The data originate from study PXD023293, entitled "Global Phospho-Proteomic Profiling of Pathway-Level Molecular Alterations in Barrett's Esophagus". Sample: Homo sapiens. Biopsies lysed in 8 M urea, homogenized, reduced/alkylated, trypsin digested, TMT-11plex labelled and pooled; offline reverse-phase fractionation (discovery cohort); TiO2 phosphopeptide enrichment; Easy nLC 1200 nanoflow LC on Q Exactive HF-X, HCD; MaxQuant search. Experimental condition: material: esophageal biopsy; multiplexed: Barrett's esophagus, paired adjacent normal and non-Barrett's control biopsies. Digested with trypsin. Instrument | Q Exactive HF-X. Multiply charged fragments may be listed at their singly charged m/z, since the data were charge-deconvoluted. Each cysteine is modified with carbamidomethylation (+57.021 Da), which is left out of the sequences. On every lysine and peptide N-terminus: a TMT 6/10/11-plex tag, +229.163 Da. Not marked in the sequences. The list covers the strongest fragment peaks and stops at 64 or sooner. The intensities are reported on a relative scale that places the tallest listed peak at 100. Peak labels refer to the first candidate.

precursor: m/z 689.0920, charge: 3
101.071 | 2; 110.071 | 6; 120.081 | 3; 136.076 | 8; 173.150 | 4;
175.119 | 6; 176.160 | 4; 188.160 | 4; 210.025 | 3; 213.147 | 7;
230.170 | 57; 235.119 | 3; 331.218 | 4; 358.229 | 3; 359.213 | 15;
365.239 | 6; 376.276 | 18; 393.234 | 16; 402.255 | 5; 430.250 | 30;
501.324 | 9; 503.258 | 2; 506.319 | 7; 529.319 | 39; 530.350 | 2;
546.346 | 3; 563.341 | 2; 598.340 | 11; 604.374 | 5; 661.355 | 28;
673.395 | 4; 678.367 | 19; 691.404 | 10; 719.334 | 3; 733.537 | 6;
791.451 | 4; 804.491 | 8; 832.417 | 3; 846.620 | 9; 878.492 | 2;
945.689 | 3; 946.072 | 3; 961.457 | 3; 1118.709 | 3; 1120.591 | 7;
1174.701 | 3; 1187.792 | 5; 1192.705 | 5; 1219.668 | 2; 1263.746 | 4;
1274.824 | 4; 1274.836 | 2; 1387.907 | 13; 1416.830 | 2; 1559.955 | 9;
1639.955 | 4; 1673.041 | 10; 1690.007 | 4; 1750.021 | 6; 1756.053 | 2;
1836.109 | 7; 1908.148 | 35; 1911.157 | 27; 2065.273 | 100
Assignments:
  376.276 y1
  733.537 y2
  846.620 y3
  945.689 y4
  1187.792 y7
  1274.824 y8
  1387.907 y9
  1559.955 y11
  1673.041 y12
  393.234 b1
  506.319 b2
  563.341 b3
  678.367 b4
  791.451 b5
  878.492 b6
  1120.591 b9
  1690.007 b12
  365.239 a1
  2065.273 precursor
  101.071 Q immonium
  136.076 Y immonium
  230.170 tag ion
Candidates:
1. YLGDLSGGQVLKK: very high
Modified residues: only the fixed ones
Elemental formula: C86[13C]12H164N19[15N]3O25
Mass error: -0.5 ppm
Matched intensity: 48%
Backbone bonds with an ion: 10 of 12
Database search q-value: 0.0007
From protein: Heme oxygenase 1 (HMOX1, P09601)
Protein positions: 137-149
Protein's organism: Homo sapiens
Order not shown by the fragments: G7-Q9